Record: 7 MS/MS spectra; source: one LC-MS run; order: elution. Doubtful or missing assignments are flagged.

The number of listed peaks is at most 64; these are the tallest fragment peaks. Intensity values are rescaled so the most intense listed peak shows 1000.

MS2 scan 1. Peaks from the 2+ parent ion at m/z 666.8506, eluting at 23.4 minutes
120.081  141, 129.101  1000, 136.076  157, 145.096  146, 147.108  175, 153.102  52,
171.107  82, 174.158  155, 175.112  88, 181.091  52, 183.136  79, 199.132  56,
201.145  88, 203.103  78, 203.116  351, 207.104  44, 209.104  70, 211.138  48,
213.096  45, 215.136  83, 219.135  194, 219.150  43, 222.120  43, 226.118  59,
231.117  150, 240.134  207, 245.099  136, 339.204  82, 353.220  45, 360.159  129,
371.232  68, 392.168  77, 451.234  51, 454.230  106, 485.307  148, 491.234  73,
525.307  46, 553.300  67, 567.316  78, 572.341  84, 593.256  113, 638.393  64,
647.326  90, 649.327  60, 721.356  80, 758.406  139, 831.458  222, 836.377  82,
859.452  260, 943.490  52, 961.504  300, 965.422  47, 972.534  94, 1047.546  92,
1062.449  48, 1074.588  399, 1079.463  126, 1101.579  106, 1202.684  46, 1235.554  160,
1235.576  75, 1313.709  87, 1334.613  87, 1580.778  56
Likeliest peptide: MVEITGESPGALK selected as M+1, probability 0.99
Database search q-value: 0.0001; Order taken from the database: M1-V2, G6-E7, P9-K13
Ion assignments:
  129.101 y1-H2O
  859.452 y9
  231.117 b2
  485.307 y5
  758.406 y8
  360.159 b3
  1101.579 y11
  972.534 y10
  572.341 y6
  371.232 y4-NH3

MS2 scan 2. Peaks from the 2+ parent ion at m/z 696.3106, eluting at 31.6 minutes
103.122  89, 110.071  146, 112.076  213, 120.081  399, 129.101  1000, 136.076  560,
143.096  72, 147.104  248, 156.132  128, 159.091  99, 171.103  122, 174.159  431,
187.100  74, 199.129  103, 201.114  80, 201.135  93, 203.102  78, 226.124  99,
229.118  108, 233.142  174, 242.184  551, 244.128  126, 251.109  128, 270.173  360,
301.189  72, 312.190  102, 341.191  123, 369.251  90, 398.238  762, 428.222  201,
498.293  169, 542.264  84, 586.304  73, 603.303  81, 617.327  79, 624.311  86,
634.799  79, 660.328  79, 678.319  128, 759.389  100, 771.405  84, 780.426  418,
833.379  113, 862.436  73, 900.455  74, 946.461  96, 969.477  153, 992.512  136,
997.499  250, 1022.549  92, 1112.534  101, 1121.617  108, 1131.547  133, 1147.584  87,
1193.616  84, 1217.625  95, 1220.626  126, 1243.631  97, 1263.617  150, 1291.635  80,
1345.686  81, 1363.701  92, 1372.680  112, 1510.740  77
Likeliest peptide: YDDPENSFYLK selected as M+1, probability 0.75
Ion assignments:
  129.101 y1-H2O
  136.076 immonium Y
  120.081 immonium F
  997.499 y8
  1112.534 y9
  771.405 y6
  900.455 y7

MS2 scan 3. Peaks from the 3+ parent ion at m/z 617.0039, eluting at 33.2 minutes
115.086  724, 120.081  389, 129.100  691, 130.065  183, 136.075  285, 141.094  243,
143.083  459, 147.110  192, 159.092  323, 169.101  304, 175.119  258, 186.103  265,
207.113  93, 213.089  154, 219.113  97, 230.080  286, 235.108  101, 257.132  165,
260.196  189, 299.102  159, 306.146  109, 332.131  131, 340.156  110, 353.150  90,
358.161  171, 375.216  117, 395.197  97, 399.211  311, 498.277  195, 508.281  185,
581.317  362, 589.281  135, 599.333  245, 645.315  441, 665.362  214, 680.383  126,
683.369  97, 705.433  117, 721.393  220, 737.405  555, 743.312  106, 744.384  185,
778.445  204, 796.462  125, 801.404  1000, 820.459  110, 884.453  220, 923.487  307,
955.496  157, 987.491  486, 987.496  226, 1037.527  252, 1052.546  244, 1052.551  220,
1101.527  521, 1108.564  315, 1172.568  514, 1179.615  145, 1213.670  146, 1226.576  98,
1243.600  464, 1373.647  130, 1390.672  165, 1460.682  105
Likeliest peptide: ETAGKPVIPAYNVLM(+15.99)TK selected as M+1, probability 0.90
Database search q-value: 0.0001; Order taken from the database: E1-V7, N12-V13, M15-K17
Ion assignments:
  136.075 immonium Y
  1052.546 y9
  721.393 y6
  884.453 y7
  665.362 b7-H2O
  778.445 b8-H2O
  508.281 y4
  955.496 y8
  213.089 b2-H2O
  796.462 b8
  820.459 y7-CH4SO
  395.197 y3
  683.369 b7

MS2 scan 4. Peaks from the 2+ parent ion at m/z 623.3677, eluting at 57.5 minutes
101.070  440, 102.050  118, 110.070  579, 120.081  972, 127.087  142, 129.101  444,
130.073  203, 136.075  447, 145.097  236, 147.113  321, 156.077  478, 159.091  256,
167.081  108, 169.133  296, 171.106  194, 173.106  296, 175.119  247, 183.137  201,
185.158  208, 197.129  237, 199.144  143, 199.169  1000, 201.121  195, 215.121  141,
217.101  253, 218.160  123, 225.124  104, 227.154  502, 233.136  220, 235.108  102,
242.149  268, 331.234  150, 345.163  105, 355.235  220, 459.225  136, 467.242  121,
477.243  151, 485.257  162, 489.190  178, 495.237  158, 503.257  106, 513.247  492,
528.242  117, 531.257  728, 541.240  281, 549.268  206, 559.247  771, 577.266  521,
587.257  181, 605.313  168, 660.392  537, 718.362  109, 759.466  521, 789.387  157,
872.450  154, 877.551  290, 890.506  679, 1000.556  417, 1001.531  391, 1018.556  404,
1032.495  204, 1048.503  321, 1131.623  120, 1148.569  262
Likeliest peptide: ILQMVTDILAK selected as M+1, probability 0.99
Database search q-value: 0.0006; Order taken from the database: T6-I8, L9-A10
Ion assignments:
  890.506 y8
  660.392 y6
  759.466 y7
  129.101 y1-H2O
  101.070 immonium Q
  1000.556 y9-H2O
  1018.556 y9
  1001.531 y9-NH3
  147.113 y1
  355.235 b3
  201.121 y2-NH3
  331.234 y3
  1131.623 y10

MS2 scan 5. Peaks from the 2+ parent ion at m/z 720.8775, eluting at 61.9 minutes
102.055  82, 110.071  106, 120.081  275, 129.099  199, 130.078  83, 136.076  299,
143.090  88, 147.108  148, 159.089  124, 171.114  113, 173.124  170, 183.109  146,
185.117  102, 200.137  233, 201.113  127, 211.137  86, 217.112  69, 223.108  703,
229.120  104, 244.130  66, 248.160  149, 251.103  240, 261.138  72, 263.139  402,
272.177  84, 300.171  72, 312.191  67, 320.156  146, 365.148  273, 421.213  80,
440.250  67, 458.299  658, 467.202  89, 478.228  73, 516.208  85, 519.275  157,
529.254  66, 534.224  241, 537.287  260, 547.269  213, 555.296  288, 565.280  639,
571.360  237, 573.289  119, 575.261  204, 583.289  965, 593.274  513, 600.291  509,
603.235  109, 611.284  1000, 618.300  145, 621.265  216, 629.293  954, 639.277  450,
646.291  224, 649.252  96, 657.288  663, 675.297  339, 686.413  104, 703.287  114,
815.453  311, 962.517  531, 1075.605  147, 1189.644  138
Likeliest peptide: YSNLEYIPELAK selected as M+1, probability 0.30
Ion assignments:
  223.108 a2
  962.517 y8
  136.076 immonium Y
  365.148 b3
  251.103 b2
  200.137 y2-H2O
  1075.605 y9
  1189.644 y10
  102.055 immonium E
  478.228 b4

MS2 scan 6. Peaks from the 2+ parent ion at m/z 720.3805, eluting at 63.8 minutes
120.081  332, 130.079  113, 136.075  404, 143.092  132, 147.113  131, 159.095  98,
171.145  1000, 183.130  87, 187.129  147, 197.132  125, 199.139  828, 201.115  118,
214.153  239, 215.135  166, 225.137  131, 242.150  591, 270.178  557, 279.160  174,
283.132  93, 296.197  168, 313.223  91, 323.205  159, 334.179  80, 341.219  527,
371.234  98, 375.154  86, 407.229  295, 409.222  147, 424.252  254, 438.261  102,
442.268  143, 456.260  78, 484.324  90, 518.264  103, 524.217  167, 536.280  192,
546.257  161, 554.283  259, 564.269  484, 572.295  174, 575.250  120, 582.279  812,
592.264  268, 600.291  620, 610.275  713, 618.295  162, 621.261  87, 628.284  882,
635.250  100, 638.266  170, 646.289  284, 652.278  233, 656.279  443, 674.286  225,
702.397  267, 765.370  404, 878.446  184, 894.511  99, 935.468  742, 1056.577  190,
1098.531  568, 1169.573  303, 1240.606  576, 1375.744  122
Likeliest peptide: VVAAYGLLQDMMK selected as M+1, probability 0.99
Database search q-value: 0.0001; Order taken from the database: D10-M12
Ion assignments:
  935.468 y8
  242.150 VAA internal
  1240.606 y11
  1098.531 y9
  270.178 b3
  341.219 b4
  136.075 immonium Y
  765.370 y6
  1169.573 y10
  652.278 y5
  878.446 y7
  524.217 y4
  323.205 b4-H2O
  147.113 y1
  635.250 y5-NH3
  313.223 a4

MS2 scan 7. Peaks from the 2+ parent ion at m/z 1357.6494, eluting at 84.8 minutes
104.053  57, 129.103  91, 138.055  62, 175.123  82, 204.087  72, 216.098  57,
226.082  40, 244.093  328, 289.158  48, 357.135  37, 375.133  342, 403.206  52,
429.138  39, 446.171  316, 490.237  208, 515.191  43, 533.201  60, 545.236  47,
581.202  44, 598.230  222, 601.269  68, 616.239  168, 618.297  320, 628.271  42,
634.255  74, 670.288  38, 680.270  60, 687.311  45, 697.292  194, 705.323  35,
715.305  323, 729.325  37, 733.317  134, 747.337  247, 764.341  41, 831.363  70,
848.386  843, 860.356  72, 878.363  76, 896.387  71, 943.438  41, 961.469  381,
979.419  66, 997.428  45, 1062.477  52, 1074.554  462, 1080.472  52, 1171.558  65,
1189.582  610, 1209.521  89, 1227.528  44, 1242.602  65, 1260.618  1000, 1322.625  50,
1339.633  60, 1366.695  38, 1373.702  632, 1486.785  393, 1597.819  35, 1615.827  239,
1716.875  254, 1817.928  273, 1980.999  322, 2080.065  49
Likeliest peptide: NEMASTVYTTELLADLITEQSNNR selected as M+1, probability 0.99
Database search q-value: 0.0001; Order taken from the database: N1-E2, N23-R24
Ion assignments:
  1260.618 y11
  848.386 y7
  1373.702 y12
  1189.582 y10
  1074.554 y9
  1486.785 y13
  961.469 y8
  375.133 b3
  244.093 b2
  715.305 b7-H2O
  1980.999 y17
  618.297 y5
  446.171 b4
  1817.928 y16
  1716.875 y15
  747.337 y6
  1615.827 y14
  490.237 y4
  616.239 b6-H2O
  733.317 b7
  1209.521 b11-H2O
  878.363 b8-H2O
  634.255 b6
  896.387 b8
  831.363 y7-NH3
  601.269 y5-NH3
  979.419 b9-H2O
  1242.602 y11-H2O
  1171.558 y10-H2O
  533.201 b5
  104.053 immonium M
  216.098 a2
  1080.472 b10-H2O
  403.206 y3
  2080.065 y18
  289.158 y2
  997.428 b9
  1227.528 b11
  515.191 b5-H2O
  226.082 b2-H2O
  729.325 y6-H2O
  1597.819 y14-H2O
  705.323 a7

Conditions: Protease: trypsin.